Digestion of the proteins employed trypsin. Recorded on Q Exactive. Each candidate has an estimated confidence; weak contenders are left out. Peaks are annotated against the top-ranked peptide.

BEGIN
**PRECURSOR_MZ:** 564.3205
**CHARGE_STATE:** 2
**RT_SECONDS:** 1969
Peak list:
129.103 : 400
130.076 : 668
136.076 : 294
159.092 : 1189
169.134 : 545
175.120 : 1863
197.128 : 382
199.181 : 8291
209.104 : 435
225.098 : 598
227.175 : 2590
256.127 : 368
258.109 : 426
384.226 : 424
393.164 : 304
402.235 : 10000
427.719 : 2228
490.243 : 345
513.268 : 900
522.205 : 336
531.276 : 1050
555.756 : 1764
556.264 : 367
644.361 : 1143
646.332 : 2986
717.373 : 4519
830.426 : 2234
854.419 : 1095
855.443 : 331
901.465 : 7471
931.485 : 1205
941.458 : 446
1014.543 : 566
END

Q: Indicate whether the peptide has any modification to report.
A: Nope.

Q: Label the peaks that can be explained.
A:
| m/z | ion |
|---|---|
| 402.235 | y4 |
| 531.276 | y5 +E |
| 644.361 | y6 +I |
| 830.426 | y8 +GE |
| 901.465 | y9 +A |
| 1014.543 | y10 +I |
| 227.175 | b2 +II |
| 129.103 | y1-H2O |
| 384.226 | y4-H2O |
| 513.268 | y5-H2O |
| 199.181 | a2 |
| 256.127 | int(PGT) |
| 258.109 | int(AGE) |

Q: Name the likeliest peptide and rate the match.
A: IIAGEIEPGTK
Confidence in the match: 99%
Runners-up: nothing close

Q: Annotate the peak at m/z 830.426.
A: The ion observed at m/z 830.426 is y8. It represents the last 8 residues (GEIEPGTK), charge 1+.

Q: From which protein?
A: Transcriptional regulator, GntR family (BruAb1_1703, Q57BG2), residues 29 to 39.